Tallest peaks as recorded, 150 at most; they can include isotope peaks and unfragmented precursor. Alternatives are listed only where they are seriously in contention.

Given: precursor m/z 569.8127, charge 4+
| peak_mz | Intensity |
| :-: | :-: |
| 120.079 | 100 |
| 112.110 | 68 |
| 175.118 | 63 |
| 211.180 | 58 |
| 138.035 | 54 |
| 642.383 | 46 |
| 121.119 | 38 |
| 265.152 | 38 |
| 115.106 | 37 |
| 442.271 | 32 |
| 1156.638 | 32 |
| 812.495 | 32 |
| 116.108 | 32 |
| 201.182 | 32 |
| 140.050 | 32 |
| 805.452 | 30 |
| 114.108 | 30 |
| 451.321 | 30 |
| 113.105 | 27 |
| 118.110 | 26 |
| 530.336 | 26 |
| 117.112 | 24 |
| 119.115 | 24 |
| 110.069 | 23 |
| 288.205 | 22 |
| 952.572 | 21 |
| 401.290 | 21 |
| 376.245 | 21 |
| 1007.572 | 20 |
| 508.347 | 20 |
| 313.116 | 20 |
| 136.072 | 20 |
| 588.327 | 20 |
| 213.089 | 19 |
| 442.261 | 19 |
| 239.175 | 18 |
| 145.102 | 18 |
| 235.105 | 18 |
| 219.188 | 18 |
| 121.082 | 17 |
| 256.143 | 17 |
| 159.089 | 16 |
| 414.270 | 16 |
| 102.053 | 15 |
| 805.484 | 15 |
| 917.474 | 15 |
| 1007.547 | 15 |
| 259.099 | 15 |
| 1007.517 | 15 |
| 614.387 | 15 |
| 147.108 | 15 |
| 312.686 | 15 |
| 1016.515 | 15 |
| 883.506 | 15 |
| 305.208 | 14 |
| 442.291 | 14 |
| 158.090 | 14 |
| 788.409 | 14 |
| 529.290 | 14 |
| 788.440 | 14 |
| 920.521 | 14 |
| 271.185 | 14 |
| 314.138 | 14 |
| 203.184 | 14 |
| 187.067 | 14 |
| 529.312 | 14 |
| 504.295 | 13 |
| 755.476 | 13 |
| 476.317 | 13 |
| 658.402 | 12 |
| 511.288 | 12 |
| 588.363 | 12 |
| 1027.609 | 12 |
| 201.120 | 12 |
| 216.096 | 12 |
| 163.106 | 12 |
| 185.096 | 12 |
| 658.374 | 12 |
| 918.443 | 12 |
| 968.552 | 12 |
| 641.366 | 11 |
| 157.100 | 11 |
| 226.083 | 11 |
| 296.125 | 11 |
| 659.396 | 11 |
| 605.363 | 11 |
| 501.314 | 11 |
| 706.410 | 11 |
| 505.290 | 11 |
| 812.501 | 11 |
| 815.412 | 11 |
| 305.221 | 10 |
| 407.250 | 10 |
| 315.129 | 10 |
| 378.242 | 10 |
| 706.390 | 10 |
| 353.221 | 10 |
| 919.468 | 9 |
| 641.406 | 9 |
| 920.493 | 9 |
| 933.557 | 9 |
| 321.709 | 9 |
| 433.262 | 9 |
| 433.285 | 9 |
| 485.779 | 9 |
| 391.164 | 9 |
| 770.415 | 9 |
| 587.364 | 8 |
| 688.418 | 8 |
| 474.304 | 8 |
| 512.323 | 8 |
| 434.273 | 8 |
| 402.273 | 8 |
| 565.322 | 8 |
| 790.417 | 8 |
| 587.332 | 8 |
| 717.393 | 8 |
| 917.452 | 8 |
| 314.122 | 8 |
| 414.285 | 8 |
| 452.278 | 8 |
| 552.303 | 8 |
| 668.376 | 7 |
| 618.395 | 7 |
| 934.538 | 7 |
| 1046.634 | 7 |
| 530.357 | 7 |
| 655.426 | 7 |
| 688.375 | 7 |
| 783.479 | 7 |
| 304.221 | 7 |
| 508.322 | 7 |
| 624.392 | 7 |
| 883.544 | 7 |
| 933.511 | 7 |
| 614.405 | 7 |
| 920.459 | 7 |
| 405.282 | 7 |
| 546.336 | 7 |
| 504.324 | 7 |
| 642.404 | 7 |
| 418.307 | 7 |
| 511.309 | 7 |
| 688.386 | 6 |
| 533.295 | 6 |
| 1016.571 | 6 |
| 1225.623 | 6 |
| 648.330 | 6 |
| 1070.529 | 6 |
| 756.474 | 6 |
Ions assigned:
175.118 → y1+ +R
288.205 → y2+ +L
401.290 → y3+ +I
530.336 → y4+ +E
658.402 → y5+ +Q
805.452 → y6+ +F
920.493 → y7+ +D
1007.517 → y8+ +S
442.271 → b1+ +[iTRAQ8plex]-H
529.312 → b2+ +S
265.152 → b2++
642.383 → b3+ +L
755.476 → b4+ +L
378.242 → b4++
812.495 → b5+ +G
883.544 → b6+ +A
485.779 → b7++ +S
1156.638 → b9+ +GE
158.090 → y1-NH3+
512.323 → y4-H2O+
641.366 → y5-NH3+
788.440 → y6-NH3+
552.303 → y9-NH3++
511.288 → b2-H2O+
312.686 → b3-H2O++
433.262 → b6-H2O++
952.572 → b7-H2O+
505.290 → b8-H2O++
414.270 → a1+
501.314 → a2+
614.387 → a3+
391.164 → int DFQ
110.069 → H immonium
113.105 → tag reporter
114.108 → tag reporter
115.106 → tag reporter
116.108 → tag reporter
117.112 → tag reporter
118.110 → tag reporter
119.115 → tag reporter
121.119 → tag reporter
756.474 → b4+ iso1
Sequence: [iTRAQ8plex]-HSLLGASGEISDFQEILR
Probability correct: 0.99
Mods: an iTRAQ 8-plex tag on the N-terminus
Formula: C93[13C]7H162N27[15N]O32
Calculated mass: 2275.2115 Da
Precursor mass error: +4.5 ppm
Backbone bonds with an ion: 16 of 17
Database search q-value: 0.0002
Neutral mass: 2275.222 Da

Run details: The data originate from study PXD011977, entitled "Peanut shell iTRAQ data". Organism: Arachis hypogaea. Conditions of this sample: run type: fraction series; material: shell; extract: high-pH reversed-phase peptide fraction; itraq channels: mixed treatment conditions. Digested with trypsin. Instrument for these spectra: TripleTOF 5600.